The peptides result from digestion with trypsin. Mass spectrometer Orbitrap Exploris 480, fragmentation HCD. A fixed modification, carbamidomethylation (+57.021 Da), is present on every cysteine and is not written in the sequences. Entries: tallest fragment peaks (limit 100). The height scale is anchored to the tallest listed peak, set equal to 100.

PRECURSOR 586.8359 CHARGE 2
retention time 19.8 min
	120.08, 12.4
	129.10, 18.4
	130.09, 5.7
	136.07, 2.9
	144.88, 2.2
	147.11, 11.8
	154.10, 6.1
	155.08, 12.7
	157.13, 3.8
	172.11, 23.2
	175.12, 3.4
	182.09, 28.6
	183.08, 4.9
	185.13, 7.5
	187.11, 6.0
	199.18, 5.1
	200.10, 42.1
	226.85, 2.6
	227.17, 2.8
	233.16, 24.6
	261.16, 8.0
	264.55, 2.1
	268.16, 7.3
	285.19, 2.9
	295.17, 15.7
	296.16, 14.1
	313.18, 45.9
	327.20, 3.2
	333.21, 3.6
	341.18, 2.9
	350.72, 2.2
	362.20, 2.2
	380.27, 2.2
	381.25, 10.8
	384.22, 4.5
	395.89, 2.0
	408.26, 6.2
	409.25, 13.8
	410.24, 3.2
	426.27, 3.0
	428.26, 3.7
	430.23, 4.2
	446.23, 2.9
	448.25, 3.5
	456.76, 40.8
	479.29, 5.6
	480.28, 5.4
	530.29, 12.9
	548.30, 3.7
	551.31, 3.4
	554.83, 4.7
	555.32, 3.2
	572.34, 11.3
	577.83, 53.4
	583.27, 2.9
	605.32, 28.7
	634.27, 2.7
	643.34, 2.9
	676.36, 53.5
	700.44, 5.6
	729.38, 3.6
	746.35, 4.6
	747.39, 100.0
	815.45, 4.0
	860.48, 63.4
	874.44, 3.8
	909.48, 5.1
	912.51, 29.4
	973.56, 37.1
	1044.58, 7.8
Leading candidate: QAIIAAGSQSVK
Probability correct: 99%
Modifications: none | Chemical formula: C50H89N15O17 | Calculated monoisotopic mass: 1171.6561 Da | Mass error: +1.0 ppm | Explained intensity: 71% | Bonds covered: 8 of 11
Annotated peaks:
y1-18: 129.10
y1-17: 130.09
y1: 147.11
int(AI-28): 157.13
a2: 172.11
b2-18: 182.09
b2-17: 183.08
int(AI): 185.13
int(SV): 187.11
int(II-28): 199.18
b2: 200.10
int(II): 227.17
a3: 285.19
b3-18: 295.17
b3-17: 296.16
b3: 313.18
y3: 333.21
b4-18: 408.26
b4-17: 409.25
b4: 426.27
b5-18: 479.29
b5-17: 480.28
y5-18: 530.29
y5: 548.30
b6-17: 551.31
prec-18(2+): 577.83
y6: 605.32
y7: 676.36
y8-18: 729.38
y8: 747.39
y9: 860.48
b10-18: 909.48
y10: 973.56